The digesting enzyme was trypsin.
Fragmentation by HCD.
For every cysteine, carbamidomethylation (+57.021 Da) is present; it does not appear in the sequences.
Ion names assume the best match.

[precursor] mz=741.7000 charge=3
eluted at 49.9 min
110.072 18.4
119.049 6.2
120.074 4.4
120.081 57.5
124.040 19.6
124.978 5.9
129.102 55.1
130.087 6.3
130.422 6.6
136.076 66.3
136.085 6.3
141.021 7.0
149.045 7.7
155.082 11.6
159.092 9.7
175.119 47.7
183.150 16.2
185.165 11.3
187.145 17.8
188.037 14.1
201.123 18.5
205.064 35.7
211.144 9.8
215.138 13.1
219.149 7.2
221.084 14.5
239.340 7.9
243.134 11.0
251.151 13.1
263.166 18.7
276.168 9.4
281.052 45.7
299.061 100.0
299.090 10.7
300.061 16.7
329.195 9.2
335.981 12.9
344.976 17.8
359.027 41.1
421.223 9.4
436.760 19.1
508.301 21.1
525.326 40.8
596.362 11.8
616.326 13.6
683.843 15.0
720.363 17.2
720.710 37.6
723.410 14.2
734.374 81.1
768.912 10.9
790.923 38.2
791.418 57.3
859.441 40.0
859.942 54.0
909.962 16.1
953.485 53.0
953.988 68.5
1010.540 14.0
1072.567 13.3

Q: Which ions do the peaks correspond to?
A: immonium H at 110.072 | immonium F at 120.081 | immonium Y at 136.076 | y1 at 175.119 | b2 at 205.064 | y4^2+ at 263.166 | y7^2+ at 436.760 | y4-NH3 at 508.301 | y4 at 525.326 | y5 at 596.362 | y11^2+ at 683.843 | y12^2+ at 734.374 | y13^2+ at 790.923 | y13^2+ 13C at 791.418 | y14^2+ at 859.441 | y14^2+ 13C at 859.942 | y15^2+ at 909.962 | y16^2+ at 953.485 | y16^2+ 13C at 953.988

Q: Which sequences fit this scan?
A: GM[+15.9949]LSTHLTSMFEYLAPPRR
Match confidence: high
Other candidates: none